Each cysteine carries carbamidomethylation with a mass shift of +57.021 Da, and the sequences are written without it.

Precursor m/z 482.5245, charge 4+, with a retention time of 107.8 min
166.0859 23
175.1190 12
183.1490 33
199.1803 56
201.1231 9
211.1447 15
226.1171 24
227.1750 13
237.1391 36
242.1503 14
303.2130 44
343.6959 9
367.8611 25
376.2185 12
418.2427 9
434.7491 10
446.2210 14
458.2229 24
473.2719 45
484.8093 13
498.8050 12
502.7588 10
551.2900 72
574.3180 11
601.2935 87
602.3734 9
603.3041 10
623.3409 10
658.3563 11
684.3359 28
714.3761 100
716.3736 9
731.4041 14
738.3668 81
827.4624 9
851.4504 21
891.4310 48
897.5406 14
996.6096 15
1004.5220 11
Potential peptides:
#1 DKLKELGIVLEDTPAGTK 90%
Modifications: none; Monoisotopic mass: 1926.0674 Da; Matched intensity: 17%; Backbone bonds with an ion: 5 of 17; Protein match: Cysteine--tRNA ligase (cysS, O67163); Order not fixed by the main ion series: D1-I8, L10-D12, A15-K18
Peak labels: {"y4": 376.2185, "y5": 473.2719, "y5++": 237.1391, "y6": 574.3180, "b8": 897.5406, "b9": 996.6096, "b9++": 498.8050, "b2-H2O": 226.1171}

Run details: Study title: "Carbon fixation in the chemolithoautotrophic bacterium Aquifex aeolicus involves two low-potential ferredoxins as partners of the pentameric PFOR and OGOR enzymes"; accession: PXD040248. The sample analysed here came from Aquifex aeolicus. Sample conditions: strain: VF5; material: cells; medium: SME mineral medium with H2/CO2 and thiosulfate; time: late exponential phase; extract: soluble fraction. The protease used was trypsin. Spectra from Q Exactive, fragmentation method HCD.